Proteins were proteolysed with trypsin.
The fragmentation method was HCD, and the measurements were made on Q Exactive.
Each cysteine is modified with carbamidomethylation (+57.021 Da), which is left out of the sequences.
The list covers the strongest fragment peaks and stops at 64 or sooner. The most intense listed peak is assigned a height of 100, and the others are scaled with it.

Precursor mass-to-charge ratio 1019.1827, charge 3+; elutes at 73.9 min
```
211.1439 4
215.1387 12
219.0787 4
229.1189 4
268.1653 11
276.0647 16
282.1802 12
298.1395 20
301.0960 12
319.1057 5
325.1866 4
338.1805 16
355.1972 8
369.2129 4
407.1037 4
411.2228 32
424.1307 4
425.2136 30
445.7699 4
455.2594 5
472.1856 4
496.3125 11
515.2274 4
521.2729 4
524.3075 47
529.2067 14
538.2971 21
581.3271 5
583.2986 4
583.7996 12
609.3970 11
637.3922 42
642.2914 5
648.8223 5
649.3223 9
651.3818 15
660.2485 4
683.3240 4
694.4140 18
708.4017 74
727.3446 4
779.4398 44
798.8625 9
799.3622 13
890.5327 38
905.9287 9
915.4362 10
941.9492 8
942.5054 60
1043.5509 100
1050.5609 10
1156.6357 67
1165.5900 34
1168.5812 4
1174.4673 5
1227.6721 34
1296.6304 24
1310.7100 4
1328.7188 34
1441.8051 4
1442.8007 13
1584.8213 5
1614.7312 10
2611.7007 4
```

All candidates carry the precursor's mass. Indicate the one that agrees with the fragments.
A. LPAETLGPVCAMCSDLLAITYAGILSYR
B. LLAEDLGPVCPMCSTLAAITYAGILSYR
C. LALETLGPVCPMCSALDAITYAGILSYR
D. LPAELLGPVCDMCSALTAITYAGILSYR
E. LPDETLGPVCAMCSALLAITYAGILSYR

The answer is D. b and y ions with a match: 13 for A, 12 for B, 10 for C, 23 for D and 12 for E.

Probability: 95%
Interpreted peaks:
- 211.14: b2
- 215.14: internal-LT
- 268.17: internal-LGP
- 276.06: internal-CD
- 282.18: b3
- 298.14: internal-PAE
- 301.10: internal-CSA-H2O
- 319.11: internal-CSA
- 338.18: y2
- 407.10: internal-CDM
- 411.22: b4
- 425.21: y3
- 472.19: internal-PVCD
- 496.31: a5
- 521.27: y4-NH3
- 524.31: b5
- 538.30: y4
- 581.33: internal-PAELLG
- 609.40: a6
- 637.39: b6
- 651.38: y5
- 694.41: b7
- 708.40: y6
- 779.44: y7
- 890.53: b9
- 942.51: y8
- 1043.55: y9
- 1050.56: b10
- 1156.64: y10
- 1165.59: b11
- 1227.67: y11
- 1296.63: b12
- 1310.71: y12-H2O
- 1328.72: y12
- 1441.81: y13
- 1614.73: b15